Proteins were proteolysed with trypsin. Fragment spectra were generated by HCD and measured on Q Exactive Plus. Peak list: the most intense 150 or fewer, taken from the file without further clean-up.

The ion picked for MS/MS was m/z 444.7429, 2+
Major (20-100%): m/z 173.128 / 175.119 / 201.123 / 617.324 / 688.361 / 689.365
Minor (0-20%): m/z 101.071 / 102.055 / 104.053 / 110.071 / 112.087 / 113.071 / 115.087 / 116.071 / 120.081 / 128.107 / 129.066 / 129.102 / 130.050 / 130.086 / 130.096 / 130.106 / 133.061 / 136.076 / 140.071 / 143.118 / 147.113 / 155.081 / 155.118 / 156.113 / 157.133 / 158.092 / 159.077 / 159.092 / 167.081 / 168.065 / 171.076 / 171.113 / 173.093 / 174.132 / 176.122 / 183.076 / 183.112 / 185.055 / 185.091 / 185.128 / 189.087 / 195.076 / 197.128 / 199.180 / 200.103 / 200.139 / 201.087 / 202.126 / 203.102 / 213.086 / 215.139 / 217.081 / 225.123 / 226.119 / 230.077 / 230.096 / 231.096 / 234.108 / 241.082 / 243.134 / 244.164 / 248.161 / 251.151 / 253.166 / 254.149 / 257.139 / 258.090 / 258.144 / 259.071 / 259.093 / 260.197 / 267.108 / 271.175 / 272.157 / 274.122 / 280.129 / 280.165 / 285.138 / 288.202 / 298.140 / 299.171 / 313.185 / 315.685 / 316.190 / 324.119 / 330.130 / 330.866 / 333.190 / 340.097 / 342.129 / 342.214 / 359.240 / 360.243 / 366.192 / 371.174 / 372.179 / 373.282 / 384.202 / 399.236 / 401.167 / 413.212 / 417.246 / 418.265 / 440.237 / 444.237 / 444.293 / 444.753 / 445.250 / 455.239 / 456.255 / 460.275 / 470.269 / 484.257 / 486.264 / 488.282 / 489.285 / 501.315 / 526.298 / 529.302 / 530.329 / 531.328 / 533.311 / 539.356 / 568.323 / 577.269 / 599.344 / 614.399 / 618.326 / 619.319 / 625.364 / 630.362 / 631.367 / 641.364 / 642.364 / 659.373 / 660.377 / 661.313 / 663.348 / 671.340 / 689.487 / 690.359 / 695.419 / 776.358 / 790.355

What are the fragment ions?
175.119 = y1, 288.202 = y2, 359.240 = y3, 488.282 = y4, 617.324 = y5, 688.361 = y6, 201.123 = b2, 272.157 = b3, 158.092 = y1-NH3, 271.175 = y2-NH3, 342.214 = y3-NH3, 470.269 = y4-H2O, 671.340 = y6-NH3, 183.112 = b2-H2O, 254.149 = b3-H2O, 173.128 = a2, 244.164 = a3, 157.133 = LA-CO internal, 173.093 = AE-CO internal, 183.076 = AE-H2O internal, 185.128 = LA internal, 201.087 = AE internal, 231.096 = EE-CO internal, 241.082 = EE-H2O internal, 259.093 = EE internal, 330.130 = AEE internal, 401.167 = AEEA internal, 102.055 = immonium E, 112.087 = immonium R-NH3, 174.132 = a2 iso1, 176.122 = y1 iso1, 202.126 = b2 iso1, 360.243 = y3 iso1, 489.285 = y4 iso1, 618.326 = y5 iso1, 689.365 = y6 iso1

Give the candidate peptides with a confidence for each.
SLAEEALR (confident)

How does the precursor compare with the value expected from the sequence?
Computed m/z 444.7429, giving 0.0 ppm error.

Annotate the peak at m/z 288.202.
The peak at m/z 288.202 belongs to y2, i.e. the last 2 residues (LR), charge 1+.

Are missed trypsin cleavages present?
No missed sites.